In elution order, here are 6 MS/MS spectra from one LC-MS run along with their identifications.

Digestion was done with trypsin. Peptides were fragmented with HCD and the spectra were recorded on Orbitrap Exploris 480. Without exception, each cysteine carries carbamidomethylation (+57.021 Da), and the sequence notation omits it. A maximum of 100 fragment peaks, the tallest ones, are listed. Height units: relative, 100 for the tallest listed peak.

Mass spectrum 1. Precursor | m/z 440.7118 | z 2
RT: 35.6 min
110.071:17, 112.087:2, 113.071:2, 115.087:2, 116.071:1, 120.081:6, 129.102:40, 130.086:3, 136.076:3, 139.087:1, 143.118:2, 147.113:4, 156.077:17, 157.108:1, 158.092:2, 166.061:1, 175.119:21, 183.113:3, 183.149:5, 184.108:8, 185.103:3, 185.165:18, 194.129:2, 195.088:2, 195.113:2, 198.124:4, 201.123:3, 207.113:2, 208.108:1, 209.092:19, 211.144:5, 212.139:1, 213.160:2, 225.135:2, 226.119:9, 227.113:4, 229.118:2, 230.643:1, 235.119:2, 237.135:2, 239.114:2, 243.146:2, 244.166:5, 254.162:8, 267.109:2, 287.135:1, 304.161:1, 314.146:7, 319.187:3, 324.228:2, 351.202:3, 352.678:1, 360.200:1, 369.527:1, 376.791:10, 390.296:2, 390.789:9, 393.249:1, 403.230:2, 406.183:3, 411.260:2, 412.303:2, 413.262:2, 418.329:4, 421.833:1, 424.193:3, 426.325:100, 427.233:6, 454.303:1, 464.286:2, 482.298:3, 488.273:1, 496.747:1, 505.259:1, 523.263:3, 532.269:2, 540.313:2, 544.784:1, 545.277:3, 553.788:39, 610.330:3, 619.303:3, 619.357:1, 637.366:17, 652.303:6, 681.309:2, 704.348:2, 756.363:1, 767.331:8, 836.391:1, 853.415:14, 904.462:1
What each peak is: 175.119 -> y1 +R | 360.200 -> y3 +NA | 523.263 -> y4 +Y | 652.303 -> y5 +E | 767.331 -> y6 +D | 229.118 -> b2 +LD | 157.108 -> y1-H2O | 158.092 -> y1-NH3 | 201.123 -> a2 | 112.087 -> R-NH3 immonium | 136.076 -> Y immonium
Leading candidate: LDEYNAR (confidence 0.90)

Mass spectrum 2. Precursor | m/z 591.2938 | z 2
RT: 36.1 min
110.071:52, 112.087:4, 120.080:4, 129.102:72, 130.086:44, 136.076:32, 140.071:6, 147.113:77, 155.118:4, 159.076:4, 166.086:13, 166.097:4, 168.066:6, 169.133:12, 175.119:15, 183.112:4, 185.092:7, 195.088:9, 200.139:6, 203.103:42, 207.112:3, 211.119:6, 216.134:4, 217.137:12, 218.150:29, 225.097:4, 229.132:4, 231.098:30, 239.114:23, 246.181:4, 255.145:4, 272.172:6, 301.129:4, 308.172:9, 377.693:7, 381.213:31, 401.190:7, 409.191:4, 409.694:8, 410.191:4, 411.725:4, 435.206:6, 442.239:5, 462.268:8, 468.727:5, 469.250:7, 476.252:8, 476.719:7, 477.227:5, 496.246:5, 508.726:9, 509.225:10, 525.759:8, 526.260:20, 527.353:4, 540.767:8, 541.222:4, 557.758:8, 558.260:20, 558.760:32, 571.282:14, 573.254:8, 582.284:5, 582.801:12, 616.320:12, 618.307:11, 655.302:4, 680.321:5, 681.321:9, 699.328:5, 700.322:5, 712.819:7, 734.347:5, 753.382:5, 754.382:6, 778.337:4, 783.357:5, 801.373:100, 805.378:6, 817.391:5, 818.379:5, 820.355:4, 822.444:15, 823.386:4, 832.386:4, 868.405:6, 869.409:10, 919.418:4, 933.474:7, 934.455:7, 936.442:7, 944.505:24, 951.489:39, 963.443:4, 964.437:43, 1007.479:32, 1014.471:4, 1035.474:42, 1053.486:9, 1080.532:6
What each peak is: 147.113 -> y1 +K | 218.150 -> y2 +A | 381.213 -> y3 +Y | 822.444 -> y7 | 411.725 -> y7 2+ | 951.489 -> y8 +E | 476.252 -> y8 2+ | 1080.532 -> y9 +E | 540.767 -> y9 2+ | 231.098 -> b2 +TE | 801.373 -> b7 | 401.190 -> b7 2+ | 964.437 -> b8 +Y | 1035.474 -> b9 +A | 129.102 -> y1-H2O | 130.086 -> y1-NH3 | 200.139 -> y2-H2O | 933.474 -> y8-H2O | 934.455 -> y8-NH3 | 783.357 -> b7-H2O | 203.103 -> a2 | 936.442 -> a8 | 1007.479 -> a9 | 582.284 -> precursor-H2O 2+ | 442.239 -> int. GRID | 112.087 -> R-NH3 immonium | 136.076 -> Y immonium
Leading candidate: TEEGRIDYAK (confidence 0.99)

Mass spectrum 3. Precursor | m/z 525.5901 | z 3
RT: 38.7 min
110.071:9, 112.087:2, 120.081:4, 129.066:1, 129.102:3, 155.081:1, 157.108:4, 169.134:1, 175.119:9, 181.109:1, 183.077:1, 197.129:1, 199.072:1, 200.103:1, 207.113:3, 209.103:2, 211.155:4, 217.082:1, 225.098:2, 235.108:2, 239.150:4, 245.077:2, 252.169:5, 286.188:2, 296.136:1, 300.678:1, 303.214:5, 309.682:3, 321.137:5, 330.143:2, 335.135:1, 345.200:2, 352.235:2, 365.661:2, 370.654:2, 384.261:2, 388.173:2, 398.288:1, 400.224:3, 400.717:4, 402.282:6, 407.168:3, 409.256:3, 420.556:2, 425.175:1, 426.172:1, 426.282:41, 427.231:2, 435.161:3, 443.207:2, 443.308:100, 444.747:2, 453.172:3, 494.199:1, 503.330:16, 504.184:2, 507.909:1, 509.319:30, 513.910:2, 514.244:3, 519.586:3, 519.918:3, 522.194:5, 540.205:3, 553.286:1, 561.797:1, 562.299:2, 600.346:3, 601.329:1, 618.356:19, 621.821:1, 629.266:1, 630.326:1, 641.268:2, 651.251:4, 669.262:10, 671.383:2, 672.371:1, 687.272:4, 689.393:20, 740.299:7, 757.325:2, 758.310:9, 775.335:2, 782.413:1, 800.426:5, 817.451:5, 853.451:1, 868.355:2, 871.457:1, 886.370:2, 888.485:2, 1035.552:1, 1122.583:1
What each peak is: 175.119 -> y1 +R | 303.214 -> y2 +K | 402.282 -> y3 +V | 503.330 -> y4 +T | 252.169 -> y4 2+ | 618.356 -> y5 +D | 309.682 -> y5 2+ | 689.393 -> y6 +A | 345.200 -> y6 2+ | 817.451 -> y7 +Q | 888.485 -> y8 +A | 444.747 -> y8 2+ | 1035.552 -> y9 +F | 1122.583 -> y10 +S | 561.797 -> y10 2+ | 630.326 -> y11 2+ +H | 420.556 -> y11 3+ | 245.077 -> b2 +ED | 453.172 -> b4 +AH | 540.205 -> b5 +S | 687.272 -> b6 +F | 758.310 -> b7 +A | 886.370 -> b8 +Q | 157.108 -> y1-H2O | 286.188 -> y2-NH3 | 600.346 -> y5-H2O | 601.329 -> y5-NH3 | 300.678 -> y5-H2O 2+ | 671.383 -> y6-H2O | 672.371 -> y6-NH3 | 800.426 -> y7-NH3 | 400.224 -> y7-H2O 2+ | 400.717 -> y7-NH3 2+ | 871.457 -> y8-NH3 | 553.286 -> y10-NH3 2+ | 435.161 -> b4-H2O | 522.194 -> b5-H2O | 669.262 -> b6-H2O | 335.135 -> b6-H2O 2+ | 740.299 -> b7-H2O | 370.654 -> b7-H2O 2+ | 868.355 -> b8-H2O | 217.082 -> a2 | 425.175 -> a4 | 519.586 -> precursor-H2O 3+ | 519.918 -> precursor-NH3 3+ | 181.109 -> int. AH-CO | 200.103 -> int. AQ | 207.113 -> int. SF-CO | 209.103 -> int. AH | 225.098 -> int. HS | 235.108 -> int. SF | 296.136 -> int. AHS | 443.207 -> int. AHSF | 110.071 -> H immonium | 112.087 -> R-NH3 immonium | 120.081 -> F immonium | 562.299 -> y10 2+ 13C
Leading candidate: EDAHSFAQADTVKR (confidence 0.99)

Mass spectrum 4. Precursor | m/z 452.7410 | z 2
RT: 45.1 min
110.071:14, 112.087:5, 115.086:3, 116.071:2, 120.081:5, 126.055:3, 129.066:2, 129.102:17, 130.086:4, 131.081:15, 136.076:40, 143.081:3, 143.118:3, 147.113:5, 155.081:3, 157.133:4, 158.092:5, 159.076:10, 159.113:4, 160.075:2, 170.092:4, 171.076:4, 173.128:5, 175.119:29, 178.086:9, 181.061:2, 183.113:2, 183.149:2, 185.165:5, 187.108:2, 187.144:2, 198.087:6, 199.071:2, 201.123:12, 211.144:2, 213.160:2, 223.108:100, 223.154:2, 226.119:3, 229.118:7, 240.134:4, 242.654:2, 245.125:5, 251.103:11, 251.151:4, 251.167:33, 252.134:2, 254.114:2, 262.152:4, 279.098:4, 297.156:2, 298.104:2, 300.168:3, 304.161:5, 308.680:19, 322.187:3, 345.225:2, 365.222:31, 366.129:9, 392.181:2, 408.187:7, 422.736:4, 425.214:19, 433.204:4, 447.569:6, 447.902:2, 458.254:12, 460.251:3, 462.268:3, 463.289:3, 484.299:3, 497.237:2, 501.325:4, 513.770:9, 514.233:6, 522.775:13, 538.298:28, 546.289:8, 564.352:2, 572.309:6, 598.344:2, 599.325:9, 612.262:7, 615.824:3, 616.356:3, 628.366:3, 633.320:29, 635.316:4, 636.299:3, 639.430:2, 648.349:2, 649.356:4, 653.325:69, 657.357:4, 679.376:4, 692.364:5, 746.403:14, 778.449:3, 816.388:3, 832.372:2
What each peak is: 175.119 -> y1 +R | 304.161 -> y2 +E | 433.204 -> y3 +E | 546.289 -> y4 +I | 633.320 -> y5 +S | 746.403 -> y6 +L | 159.076 -> b2 +SA | 158.092 -> y1-NH3 | 131.081 -> a2 | 112.087 -> R-NH3 immonium
Leading candidate: SALSIEER (confidence 0.90)

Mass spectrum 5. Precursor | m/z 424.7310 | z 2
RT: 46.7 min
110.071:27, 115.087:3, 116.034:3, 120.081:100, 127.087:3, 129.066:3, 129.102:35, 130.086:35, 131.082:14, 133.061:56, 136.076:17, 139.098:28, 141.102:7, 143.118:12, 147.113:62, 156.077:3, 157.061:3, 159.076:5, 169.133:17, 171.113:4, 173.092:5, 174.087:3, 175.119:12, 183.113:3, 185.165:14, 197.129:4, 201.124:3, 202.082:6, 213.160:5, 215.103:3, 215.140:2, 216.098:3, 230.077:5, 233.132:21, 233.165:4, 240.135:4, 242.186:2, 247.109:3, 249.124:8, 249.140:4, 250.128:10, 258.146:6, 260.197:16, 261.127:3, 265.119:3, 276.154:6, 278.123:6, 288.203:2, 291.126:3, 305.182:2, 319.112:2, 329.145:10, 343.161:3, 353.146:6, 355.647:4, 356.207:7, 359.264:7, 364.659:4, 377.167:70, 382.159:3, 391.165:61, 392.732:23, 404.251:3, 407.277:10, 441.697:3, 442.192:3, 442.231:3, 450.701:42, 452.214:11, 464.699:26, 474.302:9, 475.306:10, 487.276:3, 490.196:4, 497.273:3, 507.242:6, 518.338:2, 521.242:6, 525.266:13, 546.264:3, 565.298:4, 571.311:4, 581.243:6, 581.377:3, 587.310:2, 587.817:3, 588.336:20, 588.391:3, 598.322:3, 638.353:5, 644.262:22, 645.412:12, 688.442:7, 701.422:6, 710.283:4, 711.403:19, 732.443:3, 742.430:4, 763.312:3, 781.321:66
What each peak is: 147.113 -> y1 +K | 260.197 -> y2 +L | 359.264 -> y3 +V | 588.336 -> y5 +ND | 701.422 -> y6 +I | 261.127 -> b2 +M[Oxidation]I | 490.196 -> b4 +ND | 129.102 -> y1-H2O | 130.086 -> y1-NH3 | 242.186 -> y2-H2O | 571.311 -> y5-NH3 | 197.129 -> b2-CH4SO | 525.266 -> b5-CH4SO | 638.353 -> b6-CH4SO | 233.132 -> a2 | 392.732 -> precursor-CH4SO 2+
Leading candidate: M[Oxidation]INDVLK (confidence 0.95)

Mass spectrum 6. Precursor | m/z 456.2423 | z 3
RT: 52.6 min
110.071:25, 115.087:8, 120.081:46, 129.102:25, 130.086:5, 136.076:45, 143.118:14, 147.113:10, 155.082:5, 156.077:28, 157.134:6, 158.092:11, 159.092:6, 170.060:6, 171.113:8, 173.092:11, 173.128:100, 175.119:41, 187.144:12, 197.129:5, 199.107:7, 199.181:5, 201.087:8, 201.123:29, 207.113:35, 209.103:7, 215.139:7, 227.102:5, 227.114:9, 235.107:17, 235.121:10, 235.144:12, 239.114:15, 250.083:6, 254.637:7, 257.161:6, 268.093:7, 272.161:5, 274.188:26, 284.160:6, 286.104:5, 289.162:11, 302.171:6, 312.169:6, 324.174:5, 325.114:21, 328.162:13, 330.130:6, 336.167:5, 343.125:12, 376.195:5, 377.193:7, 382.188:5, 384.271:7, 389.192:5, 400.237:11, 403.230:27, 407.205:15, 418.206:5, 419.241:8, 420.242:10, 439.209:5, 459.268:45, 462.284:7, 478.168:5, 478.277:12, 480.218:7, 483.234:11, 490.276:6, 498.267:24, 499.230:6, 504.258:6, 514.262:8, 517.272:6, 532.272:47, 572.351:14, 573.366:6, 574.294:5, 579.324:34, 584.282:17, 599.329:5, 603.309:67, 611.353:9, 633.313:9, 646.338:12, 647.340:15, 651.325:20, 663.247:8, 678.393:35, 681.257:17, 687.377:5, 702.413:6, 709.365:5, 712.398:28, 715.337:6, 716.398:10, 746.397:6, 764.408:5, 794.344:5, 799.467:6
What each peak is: 175.119 -> y1 +R | 274.188 -> y2 +V | 403.230 -> y3 +E | 532.272 -> y4 +E | 603.309 -> y5 +A | 716.398 -> y6 +L | 382.188 -> b3 +FPH | 483.234 -> b4 +T | 651.325 -> b6 +PA | 764.408 -> b7 +L | 158.092 -> y1-NH3 | 257.161 -> y2-NH3 | 514.262 -> y4-H2O | 633.313 -> b6-H2O | 746.397 -> b7-H2O | 330.130 -> int. AEE | 336.167 -> int. PHT | 407.205 -> int. HTPA | 504.258 -> int. PHTPA | 110.071 -> H immonium | 120.081 -> F immonium
Leading candidate: FPHTPALAEEVR (confidence 0.99)